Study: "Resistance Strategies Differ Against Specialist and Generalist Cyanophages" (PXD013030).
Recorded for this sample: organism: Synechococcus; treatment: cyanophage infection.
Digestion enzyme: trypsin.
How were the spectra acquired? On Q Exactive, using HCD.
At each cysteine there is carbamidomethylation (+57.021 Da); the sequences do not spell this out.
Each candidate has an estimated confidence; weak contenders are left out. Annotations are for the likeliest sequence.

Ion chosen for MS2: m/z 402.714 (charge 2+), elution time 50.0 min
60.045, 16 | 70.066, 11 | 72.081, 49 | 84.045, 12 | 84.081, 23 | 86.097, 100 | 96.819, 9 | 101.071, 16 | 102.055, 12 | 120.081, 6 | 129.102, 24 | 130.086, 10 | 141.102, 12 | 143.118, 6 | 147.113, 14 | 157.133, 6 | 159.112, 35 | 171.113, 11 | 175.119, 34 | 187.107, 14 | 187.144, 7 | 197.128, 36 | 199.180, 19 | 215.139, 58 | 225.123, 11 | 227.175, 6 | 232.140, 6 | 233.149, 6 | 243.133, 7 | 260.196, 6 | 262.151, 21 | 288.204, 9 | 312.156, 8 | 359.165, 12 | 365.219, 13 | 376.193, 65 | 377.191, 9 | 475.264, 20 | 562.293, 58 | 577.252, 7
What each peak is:
ion	m/z
Imm-L/I	86.097
y3	376.193
y5	562.293
a2	215.139
Imm-V	72.081
int(SV-CO)	159.112
y1	175.119
y2	262.151
y4	475.264
Imm-S	60.045
int(SV)	187.107
Imm-E-H2O	84.045
a1	102.055
y3-NH3	359.165
b2-H2O	225.123
b3-H2O	312.156
b2	243.133
Peptide matches:
1. ELSVNSR (probable, 95%)
PTMs: none
Formula: C32H57N11O13
Monoisotopic mass: 803.4137 Da
Observed mass: 803.413 Da
Stretches of unproven order: E1-L2